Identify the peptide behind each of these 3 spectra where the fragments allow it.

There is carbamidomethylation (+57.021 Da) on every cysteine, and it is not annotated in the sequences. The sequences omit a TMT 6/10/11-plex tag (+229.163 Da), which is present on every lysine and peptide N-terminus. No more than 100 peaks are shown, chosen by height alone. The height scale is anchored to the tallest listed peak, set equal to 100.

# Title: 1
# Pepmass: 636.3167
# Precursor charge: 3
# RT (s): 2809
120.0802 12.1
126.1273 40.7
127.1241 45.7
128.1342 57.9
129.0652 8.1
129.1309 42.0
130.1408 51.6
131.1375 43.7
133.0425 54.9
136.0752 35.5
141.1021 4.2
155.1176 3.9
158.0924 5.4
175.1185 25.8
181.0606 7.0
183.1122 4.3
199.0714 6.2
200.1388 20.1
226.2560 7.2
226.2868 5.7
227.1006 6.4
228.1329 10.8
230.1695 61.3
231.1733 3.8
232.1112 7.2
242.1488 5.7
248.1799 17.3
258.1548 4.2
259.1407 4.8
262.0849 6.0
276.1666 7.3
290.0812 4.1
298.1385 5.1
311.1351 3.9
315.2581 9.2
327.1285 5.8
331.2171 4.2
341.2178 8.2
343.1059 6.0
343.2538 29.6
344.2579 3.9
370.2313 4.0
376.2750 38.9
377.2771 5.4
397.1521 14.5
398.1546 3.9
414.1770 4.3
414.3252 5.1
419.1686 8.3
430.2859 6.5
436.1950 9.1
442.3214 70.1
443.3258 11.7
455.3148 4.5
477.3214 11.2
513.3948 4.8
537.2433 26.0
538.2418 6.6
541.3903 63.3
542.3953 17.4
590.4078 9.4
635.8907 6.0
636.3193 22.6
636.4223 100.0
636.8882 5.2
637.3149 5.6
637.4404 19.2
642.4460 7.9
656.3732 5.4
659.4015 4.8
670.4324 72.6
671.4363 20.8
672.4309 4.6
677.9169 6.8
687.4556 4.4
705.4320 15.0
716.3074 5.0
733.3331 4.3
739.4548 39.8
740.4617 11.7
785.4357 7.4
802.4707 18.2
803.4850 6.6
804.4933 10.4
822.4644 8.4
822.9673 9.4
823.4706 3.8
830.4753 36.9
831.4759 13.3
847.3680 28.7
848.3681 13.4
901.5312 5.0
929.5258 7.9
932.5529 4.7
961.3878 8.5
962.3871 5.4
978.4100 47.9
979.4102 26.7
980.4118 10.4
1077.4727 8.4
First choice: LVVECVMNN(-17.03)VTCTR
Posterior probability: 0.65
Alternatives: LVVECVMN(-17.03)NVTCTR (prob. 0.10)
Same sequence; the site is what is uncertain.
Peaks accounted for, assuming the first: 126.1273 is reporter, 127.1241 is reporter, 128.1342 is reporter, 129.1309 is reporter, 130.1408 is reporter, 131.1375 is reporter, 133.0425 is imm. C(cam), 158.0924 is y1-NH3, 175.1185 is y1, 230.1695 is cleaved tag, 231.1733 is cleaved tag iso1, 258.1548 is y2-H2O, 259.1407 is y2-NH3, 262.0849 is int(TC), 276.1666 is y2, 290.0812 is int(EC), 298.1385 is int(N(-17.03)VT), 311.1351 is int(NN(-17.03)V), 315.2581 is a1, 343.1059 is int(MNN(-17.03)), 343.2538 is b1, 344.2579 is b1 iso1, 414.3252 is a2, 419.1686 is y3-NH3, 436.1950 is y3, 442.3214 is b2, 443.3258 is b2 iso1, 513.3948 is a3, 537.2433 is y4, 538.2418 is y4 iso1, 541.3903 is b3, 542.3953 is b3 iso1, 636.3193 is prec+++, 670.4324 is b4, 671.4363 is b4 iso1, 716.3074 is y6-NH3, 733.3331 is y6, 847.3680 is y7, 848.3681 is y7 iso1, 901.5312 is a6, 929.5258 is b6, 961.3878 is y8-NH3, 962.3871 is y8-NH3 iso1, 978.4100 is y8, 979.4102 is y8 iso1, 980.4118 is y8 iso2, 1077.4727 is y9

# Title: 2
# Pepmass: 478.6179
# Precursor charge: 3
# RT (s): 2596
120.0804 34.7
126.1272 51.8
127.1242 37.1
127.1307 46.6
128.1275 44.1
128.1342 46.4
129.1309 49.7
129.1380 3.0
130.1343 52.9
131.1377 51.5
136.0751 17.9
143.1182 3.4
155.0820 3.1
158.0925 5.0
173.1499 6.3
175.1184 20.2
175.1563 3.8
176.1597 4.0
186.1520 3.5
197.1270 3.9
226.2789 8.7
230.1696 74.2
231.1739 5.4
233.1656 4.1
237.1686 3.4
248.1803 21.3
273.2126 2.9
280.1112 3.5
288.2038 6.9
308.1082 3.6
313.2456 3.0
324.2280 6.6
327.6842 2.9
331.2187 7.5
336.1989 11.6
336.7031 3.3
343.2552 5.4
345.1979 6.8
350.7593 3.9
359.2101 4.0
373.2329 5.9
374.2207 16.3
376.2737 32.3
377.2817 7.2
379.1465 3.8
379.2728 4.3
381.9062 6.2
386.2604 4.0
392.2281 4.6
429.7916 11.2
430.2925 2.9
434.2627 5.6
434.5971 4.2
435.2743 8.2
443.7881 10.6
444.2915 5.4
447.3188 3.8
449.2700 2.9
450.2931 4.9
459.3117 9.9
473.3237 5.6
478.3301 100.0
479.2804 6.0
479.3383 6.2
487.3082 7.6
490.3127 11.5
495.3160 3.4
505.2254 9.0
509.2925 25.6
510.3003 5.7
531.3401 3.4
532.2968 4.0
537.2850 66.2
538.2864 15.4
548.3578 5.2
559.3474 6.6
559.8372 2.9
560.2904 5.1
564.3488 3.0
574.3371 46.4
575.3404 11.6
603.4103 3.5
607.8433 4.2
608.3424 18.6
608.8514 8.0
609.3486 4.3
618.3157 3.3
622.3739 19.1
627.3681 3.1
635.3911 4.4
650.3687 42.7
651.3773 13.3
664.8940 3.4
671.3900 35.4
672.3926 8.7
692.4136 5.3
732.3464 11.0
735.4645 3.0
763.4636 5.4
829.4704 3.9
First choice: SGYLLPDT(-18.01)K
Posterior probability: 0.90
Alternatives: none
Protein's organism: Homo sapiens
Peaks accounted for: 126.1272 is reporter, 127.1242 is reporter, 127.1307 is reporter, 128.1275 is reporter, 128.1342 is reporter, 129.1309 is reporter, 129.1380 is reporter, 130.1343 is reporter, 131.1377 is reporter, 136.0751 is imm. Y, 230.1696 is cleaved tag, 231.1739 is cleaved tag iso1, 324.2280 is int(LLP), 327.6842 is y4-NH3++, 336.1989 is y4++, 336.7031 is y4++ iso1, 374.2207 is b2, 376.2737 is y1, 459.3117 is y2, 509.2925 is a3, 510.3003 is a3 iso1, 537.2850 is b3, 538.2864 is b3 iso1, 574.3371 is y3, 575.3404 is y3 iso1, 622.3739 is a4, 650.3687 is b4, 651.3773 is b4 iso1, 671.3900 is y4, 672.3926 is y4 iso1

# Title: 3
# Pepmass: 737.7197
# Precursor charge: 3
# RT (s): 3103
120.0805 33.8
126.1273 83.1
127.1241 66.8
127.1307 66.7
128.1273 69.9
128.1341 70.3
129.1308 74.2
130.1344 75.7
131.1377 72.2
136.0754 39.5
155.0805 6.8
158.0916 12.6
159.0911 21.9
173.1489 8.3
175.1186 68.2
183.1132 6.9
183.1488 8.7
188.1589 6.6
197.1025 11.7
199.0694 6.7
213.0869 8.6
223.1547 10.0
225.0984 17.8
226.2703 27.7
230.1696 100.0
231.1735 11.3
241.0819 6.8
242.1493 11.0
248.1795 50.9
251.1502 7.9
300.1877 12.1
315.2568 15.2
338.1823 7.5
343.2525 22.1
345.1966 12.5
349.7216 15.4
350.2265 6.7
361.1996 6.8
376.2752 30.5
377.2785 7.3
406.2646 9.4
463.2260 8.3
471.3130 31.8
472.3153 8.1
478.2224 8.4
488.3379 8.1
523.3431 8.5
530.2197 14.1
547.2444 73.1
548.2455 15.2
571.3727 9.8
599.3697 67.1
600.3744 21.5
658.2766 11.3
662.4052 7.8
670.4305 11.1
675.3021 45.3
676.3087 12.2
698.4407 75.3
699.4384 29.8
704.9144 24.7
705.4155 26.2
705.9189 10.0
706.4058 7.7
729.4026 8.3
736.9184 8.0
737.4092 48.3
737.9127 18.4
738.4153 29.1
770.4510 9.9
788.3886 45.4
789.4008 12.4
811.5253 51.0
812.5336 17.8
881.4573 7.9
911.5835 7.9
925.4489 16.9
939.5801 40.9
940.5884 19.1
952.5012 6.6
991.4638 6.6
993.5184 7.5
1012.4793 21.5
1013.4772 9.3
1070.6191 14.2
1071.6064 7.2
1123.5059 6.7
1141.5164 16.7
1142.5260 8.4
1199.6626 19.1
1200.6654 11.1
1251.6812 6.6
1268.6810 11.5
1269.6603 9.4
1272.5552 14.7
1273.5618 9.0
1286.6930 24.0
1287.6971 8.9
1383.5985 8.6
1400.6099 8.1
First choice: LQQVLQMESHIQS(-18.01)TSDR
Posterior probability: 0.75
Alternatives: LQQVLQMESHIQST(-18.01)SDR (prob. 0.10)
Same sequence; the site is what is uncertain.
Protein's organism: Homo sapiens
Peaks accounted for, assuming the first: 126.1273 is reporter, 127.1241 is reporter, 127.1307 is reporter, 128.1273 is reporter, 128.1341 is reporter, 129.1308 is reporter, 130.1344 is reporter, 131.1377 is reporter, 158.0916 is y1-NH3, 175.1186 is y1, 197.1025 is int(SH-CO), 223.1547 is int(HI-CO), 225.0984 is int(SH), 230.1696 is cleaved tag, 231.1735 is cleaved tag iso1, 242.1493 is int(LQ), 251.1502 is int(HI), 315.2568 is a1, 338.1823 is int(SHI), 343.2525 is b1, 463.2260 is y8++, 471.3130 is b2, 472.3153 is b2 iso1, 478.2224 is y4, 530.2197 is y5-NH3, 547.2444 is y5, 548.2455 is y5 iso1, 571.3727 is a3, 599.3697 is b3, 600.3744 is b3 iso1, 658.2766 is y6-NH3, 675.3021 is y6, 676.3087 is y6 iso1, 698.4407 is b4, 699.4384 is b4 iso1, 788.3886 is y7, 811.5253 is b5, 812.5336 is b5 iso1, 911.5835 is a6, 925.4489 is y8, 939.5801 is b6, 940.5884 is b6 iso1, 952.5012 is b15-H2O++, 1012.4793 is y9, 1013.4772 is y9 iso1, 1070.6191 is b7, 1123.5059 is y10-H2O, 1141.5164 is y10, 1142.5260 is y10 iso1, 1199.6626 is b8, 1200.6654 is b8 iso1, 1268.6810 is b9-H2O, 1269.6603 is b9-NH3, 1272.5552 is y11, 1273.5618 is y11 iso1, 1286.6930 is b9, 1287.6971 is b9 iso1, 1383.5985 is y12-NH3, 1400.6099 is y12

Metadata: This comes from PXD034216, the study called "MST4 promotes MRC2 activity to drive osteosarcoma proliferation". The sample is from Homo sapiens. Sample conditions: strain: SaOS-2; material: osteosarcoma cells; tmt mix: MST4 overexpression and empty vector control, three replicates each. Digestion was done with trypsin. Setup: Orbitrap Fusion, HCD.